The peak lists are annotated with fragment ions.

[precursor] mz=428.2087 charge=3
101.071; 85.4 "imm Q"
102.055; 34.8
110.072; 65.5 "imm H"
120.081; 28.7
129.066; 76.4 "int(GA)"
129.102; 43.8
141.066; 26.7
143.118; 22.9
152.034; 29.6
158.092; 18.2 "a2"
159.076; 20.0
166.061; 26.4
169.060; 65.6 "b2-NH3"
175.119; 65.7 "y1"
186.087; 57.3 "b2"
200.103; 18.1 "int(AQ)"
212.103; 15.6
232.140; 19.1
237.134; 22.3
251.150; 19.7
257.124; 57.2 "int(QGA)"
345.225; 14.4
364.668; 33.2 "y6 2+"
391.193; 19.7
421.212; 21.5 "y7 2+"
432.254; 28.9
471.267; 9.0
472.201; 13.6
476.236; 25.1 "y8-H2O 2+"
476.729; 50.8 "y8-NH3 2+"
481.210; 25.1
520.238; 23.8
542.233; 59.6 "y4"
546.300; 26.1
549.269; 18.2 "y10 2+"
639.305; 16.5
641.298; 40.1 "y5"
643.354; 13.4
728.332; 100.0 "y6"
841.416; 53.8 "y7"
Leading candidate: GQGAQLSVDHDR
Reliability: 0.99
Other possibilities: none in contention
Modified residues: none | Molecular formula: C51H83N19O20 | Precursor mass error: -1.5 ppm | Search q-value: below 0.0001 | Organism: Paracoccus denitrificans | Residues the ladder does not order: G1-Q2, G3-Q5, D9-D11
Another precursor seems to contribute: IHGTTEPNSIGR/3 at m/z 427.89, with y2 (232.140), b2 (251.150), y3 (345.225), y4 (432.254), y5 (546.300), y6 (643.354)

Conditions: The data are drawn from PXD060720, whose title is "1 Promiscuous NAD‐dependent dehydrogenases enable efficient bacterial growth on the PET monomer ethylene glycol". The specimen is from Paracoccus denitrificans SD1. Peptides were produced with trypsin as the protease. The fragmentation method was HCD, and the measurements were made on Orbitrap Exploris 480.